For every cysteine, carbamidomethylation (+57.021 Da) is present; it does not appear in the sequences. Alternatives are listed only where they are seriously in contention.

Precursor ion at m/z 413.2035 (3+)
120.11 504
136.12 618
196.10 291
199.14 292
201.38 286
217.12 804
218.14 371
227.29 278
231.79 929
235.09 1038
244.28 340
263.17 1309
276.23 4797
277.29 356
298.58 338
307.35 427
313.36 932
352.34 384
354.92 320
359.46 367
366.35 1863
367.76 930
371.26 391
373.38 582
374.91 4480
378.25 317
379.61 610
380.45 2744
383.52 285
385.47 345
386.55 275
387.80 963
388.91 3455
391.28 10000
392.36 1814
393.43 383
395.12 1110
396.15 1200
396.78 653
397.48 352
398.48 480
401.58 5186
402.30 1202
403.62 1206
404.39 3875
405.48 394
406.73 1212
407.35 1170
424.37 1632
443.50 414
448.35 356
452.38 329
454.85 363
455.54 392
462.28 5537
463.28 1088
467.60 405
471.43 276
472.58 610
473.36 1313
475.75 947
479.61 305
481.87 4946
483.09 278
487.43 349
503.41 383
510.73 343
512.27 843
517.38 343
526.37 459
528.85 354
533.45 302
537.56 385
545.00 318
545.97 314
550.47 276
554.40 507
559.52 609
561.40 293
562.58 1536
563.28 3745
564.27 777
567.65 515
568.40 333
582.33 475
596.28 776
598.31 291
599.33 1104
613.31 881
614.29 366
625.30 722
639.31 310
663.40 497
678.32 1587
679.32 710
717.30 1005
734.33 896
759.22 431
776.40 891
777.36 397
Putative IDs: {"LTHFNYADTR": "99%"}
Modifications: none
Chemical formula: C55H80N16O17
Calculated mass: 1236.5887 Da
Error: -0.1 ppm
Matched intensity: 40%
Bonds covered: 6 of 9
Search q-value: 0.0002
Peak annotations: 120.11 imm. F | 136.12 imm. Y | 231.79 y4++ | 276.23 y2 | 313.36 y5++ | 352.34 b3 | 388.91 b6++ | 391.28 y3 | 392.36 y3 13C | 407.35 precursor-H2O+++ | 424.37 b7++ | 462.28 y4 | 463.28 y4 13C | 481.87 b8++ | 512.27 y8++ | 613.31 b5 | 614.29 b5 13C | 625.30 y5 | 776.40 b6 | 777.36 b6 13C

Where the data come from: The biological source of the sample is Magallana gigas. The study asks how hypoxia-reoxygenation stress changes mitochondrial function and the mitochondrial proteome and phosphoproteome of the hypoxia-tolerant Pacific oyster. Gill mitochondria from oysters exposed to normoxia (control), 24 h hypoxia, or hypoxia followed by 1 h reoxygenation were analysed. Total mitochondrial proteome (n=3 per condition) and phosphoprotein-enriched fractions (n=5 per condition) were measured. Enzymatic digestion was performed using trypsin. Fragments were measured at unit resolution, so match them within 0.5 m/z.